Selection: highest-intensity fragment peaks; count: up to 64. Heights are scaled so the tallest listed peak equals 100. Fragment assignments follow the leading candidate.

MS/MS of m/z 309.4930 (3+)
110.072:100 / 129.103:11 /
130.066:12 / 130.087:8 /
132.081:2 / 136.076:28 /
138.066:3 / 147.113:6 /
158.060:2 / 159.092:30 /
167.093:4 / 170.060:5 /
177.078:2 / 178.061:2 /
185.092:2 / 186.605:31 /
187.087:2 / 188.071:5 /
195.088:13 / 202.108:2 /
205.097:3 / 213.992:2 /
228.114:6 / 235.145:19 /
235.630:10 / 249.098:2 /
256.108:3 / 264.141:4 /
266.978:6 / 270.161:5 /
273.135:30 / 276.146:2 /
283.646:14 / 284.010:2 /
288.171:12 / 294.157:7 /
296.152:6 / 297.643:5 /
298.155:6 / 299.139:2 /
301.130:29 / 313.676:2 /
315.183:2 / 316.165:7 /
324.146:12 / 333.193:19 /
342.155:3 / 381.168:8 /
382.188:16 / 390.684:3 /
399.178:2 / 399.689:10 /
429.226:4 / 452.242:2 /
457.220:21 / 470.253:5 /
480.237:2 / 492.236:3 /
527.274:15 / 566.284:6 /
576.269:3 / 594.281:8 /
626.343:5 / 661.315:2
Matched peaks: {"imm. H": 110.072, "imm. W": 159.092, "a2": 273.135, "b2": 301.130, "imm. Y": 136.076, "b4": 457.220, "y2": 333.193, "b3-H2O": 382.188, "y4": 527.274, "int(GH)": 195.088, "int(HW)": 324.146, "y1-H2O": 129.103, "y3²⁺": 235.630, "int(GHW)": 381.168, "y1-NH3": 130.087, "b5": 594.281, "y2-NH3": 316.165, "int(VGH)": 294.157, "y1": 147.113, "a5": 566.284, "int(HW-CO)": 296.152, "b5²⁺": 297.643, "y5": 626.343, "y3": 470.253, "a4": 429.226, "y4²⁺": 264.141, "int(GH-CO)": 167.093, "b6²⁺": 390.684, "b5-H2O": 576.269, "y2-H2O": 315.183, "y3-H2O": 452.242, "int(VGHW)": 480.237, "y5²⁺": 313.676}
Interpretation: HYVGHWK
Confidence in the match: 98%
Other contenders: -
Modifications: none
Chemical formula: C45H59N13O9
Precursor mass error: +1.4 ppm
Share of listed intensity explained: 71%
Protein match: Alsin (ALS2, Q96Q42)
Protein positions: 1099-1105

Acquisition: Source organism: Homo sapiens. The peptide ions were fragmented by HCD.